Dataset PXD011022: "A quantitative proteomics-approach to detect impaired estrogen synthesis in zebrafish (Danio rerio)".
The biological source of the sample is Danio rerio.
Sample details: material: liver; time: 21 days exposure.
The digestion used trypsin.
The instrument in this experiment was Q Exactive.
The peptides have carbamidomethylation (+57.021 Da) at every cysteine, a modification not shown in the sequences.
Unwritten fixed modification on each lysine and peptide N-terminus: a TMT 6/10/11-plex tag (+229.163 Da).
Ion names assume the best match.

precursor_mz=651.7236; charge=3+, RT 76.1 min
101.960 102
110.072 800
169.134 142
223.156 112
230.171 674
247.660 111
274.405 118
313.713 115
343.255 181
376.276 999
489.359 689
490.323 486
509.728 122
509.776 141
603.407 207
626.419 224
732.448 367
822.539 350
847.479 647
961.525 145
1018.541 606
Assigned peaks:
mz,ion
376.276,y1
489.359,y2
626.419,y3
313.713,y3++
822.539,y5
343.255,b1
490.323,b2
603.407,b3
732.448,b4
847.479,b5
961.525,b6
1018.541,b7
110.072,imm. H
230.171,whole tag
Leading candidate: IFLEDNGLPVHIK
ID confidence: very strong, 99%
Not ruled out: n/a
Modifications: only the fixed ones | Formula: C86[13C]8H151N19[15N]2O23 | Intensity explained: 88% | Cleavages seen: 11 of 12 | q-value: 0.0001 | Source protein: Cytochrome c oxidase subunit 7A1, mitochondrial (cox7a1, Q08CE7) | Species: Danio rerio | Precursor neutral mass: 1952.149 Da